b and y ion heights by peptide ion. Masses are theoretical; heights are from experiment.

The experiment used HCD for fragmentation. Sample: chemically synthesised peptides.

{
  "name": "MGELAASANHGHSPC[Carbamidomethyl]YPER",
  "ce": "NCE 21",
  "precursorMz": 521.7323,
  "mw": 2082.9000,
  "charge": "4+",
  "peakList": [[651.6271, 1.00, "y18+++"], [589.6058, 0.29, "y16+++"], [551.9111, 0.29, "y15+++"], [632.6199, 0.17, "y17+++"], [827.3630, 0.11, "y15++"], [791.8444, 0.11, "y14++"], [318.1118, 0.10, "b3"], [528.2321, 0.10, "y14+++"], [189.0692, 0.10, "b2"], [756.3259, 0.09, "y13++"], [454.7002, 0.04, "y7++"], [411.1842, 0.04, "y6++"], [504.5530, 0.03, "y13+++"], [712.8098, 0.03, "y12++"], [401.2143, 0.03, "y3"], [883.9050, 0.02, "y16++"], [175.1190, 0.02, "y1"], [431.1959, 0.02, "b4"], [507.5505, 0.02, "b15+++"], [677.2913, 0.02, "y11++"]]
}

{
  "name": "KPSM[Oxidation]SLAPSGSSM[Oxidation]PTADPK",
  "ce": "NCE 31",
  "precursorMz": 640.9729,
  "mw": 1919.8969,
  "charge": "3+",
  "peakList": [[244.1656, 1.00, "y2"], [628.3301, 0.76, "y6"], [731.3756, 0.57, "b7"], [595.7715, 0.21, "y12++"], [660.3385, 0.15, "b6"], [226.1550, 0.12, "b2"], [775.3655, 0.12, "y7"], [547.2451, 0.09, "y11++"], [547.2545, 0.09, "b5"], [862.3975, 0.07, "y8"], [147.1128, 0.07, "y1"], [1006.4510, 0.06, "y10"], [972.4819, 0.06, "b10"], [1093.4830, 0.06, "y11"], [915.4604, 0.06, "b9"], [157.0972, 0.05, "b3++"], [1190.5358, 0.05, "y12"], [949.4295, 0.05, "y9"], [388.1864, 0.04, "y7++"], [1059.5139, 0.04, "b11"], [531.2773, 0.04, "y5"], [359.1925, 0.04, "y3"], [1293.5813, 0.04, "b13"], [486.7446, 0.03, "b10++"], [314.6687, 0.03, "y6++"], [330.6729, 0.03, "b6++"], [366.1915, 0.03, "b7++"], [1146.5459, 0.03, "b12"], [631.2901, 0.02, "y13++"], [458.2339, 0.02, "b9++"], [414.7178, 0.02, "b8++"], [431.7024, 0.02, "y8++"], [695.8207, 0.02, "b14++"], [430.2296, 0.02, "y4"], [460.2224, 0.02, "b4"], [274.1309, 0.01, "b5++"], [313.1870, 0.01, "b3"]]
}

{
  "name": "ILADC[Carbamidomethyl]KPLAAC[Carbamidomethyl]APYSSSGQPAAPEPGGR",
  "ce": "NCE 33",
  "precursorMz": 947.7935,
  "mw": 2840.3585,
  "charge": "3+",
  "peakList": [[851.4370, 1.00, "y9"], [612.3100, 0.65, "y6"], [386.2146, 0.57, "y4"], [683.3471, 0.26, "y7"], [175.1190, 0.23, "y1"], [930.4207, 0.22, "y19++"], [227.1754, 0.20, "b2"], [1557.7292, 0.19, "y16"], [1123.5491, 0.17, "y12"], [1036.5171, 0.14, "y11"], [1210.5811, 0.13, "y13"], [426.2221, 0.12, "y9++"], [1284.6439, 0.12, "b12"], [1297.6132, 0.11, "y14"], [779.3682, 0.11, "y16++"]]
}

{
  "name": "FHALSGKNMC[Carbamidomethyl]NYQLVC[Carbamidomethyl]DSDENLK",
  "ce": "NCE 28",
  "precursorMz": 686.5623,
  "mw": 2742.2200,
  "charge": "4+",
  "peakList": [[980.3989, 1.00, "y8"], [776.3452, 0.67, "b13++"], [832.8872, 0.45, "b14++"], [820.3683, 0.32, "y7"], [820.3715, 0.32, "y21+++"], [712.3159, 0.26, "b12++"], [705.3414, 0.25, "y6"], [630.7842, 0.19, "b11++"], [490.7031, 0.17, "y8++"], [285.1346, 0.16, "b2"], [1079.4674, 0.14, "y9"], [147.1128, 0.12, "y1"], [356.1717, 0.09, "b3"], [475.2130, 0.08, "b12+++"], [469.2558, 0.07, "b4"], [573.7628, 0.07, "b10++"], [503.2824, 0.07, "y4"], [618.3093, 0.06, "y5"], [374.2398, 0.06, "y3"], [882.4214, 0.06, "b15++"], [1192.5514, 0.05, "y10"], [540.2373, 0.05, "y9++"], [855.4471, 0.04, "b8"], [260.1969, 0.04, "y2"], [517.8992, 0.03, "b13+++"]]
}

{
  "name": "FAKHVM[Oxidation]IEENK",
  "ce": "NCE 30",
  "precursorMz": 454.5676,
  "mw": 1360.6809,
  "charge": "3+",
  "peakList": [[607.8135, 1.00, "y10++"], [147.1128, 0.83, "y1"], [508.2475, 0.82, "y8++"], [261.1557, 0.53, "y2"], [572.2950, 0.49, "y9++"], [632.3250, 0.41, "y5"], [365.6889, 0.30, "b6++"], [519.2409, 0.24, "y4"], [779.3604, 0.24, "y6"], [219.1128, 0.23, "b2"], [486.7522, 0.23, "b8++"], [583.3351, 0.21, "b5"], [484.2667, 0.20, "b4"], [551.2735, 0.16, "b9++"], [422.2309, 0.15, "b7++"], [878.4288, 0.14, "y7"], [1015.4877, 0.12, "y8"], [390.1983, 0.11, "y3"], [292.1712, 0.09, "b5++"], [242.6370, 0.08, "b4++"]]
}

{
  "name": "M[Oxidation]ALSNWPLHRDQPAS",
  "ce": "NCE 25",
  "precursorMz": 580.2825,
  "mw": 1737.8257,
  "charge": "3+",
  "peakList": [[704.3419, 1.00, "y12++"], [760.8839, 0.96, "y13++"], [219.0798, 0.56, "b2"], [796.4024, 0.44, "y14++"], [332.1638, 0.31, "b3"], [1020.5221, 0.27, "y9"], [660.8258, 0.25, "y11++"], [274.1397, 0.24, "y3"], [733.3539, 0.23, "b12++"], [510.7647, 0.20, "y9++"], [810.3853, 0.18, "y7"], [673.3264, 0.17, "y6"], [603.8044, 0.14, "y10++"], [923.4694, 0.11, "y8"], [177.0870, 0.09, "y2"], [419.1959, 0.08, "b4"]]
}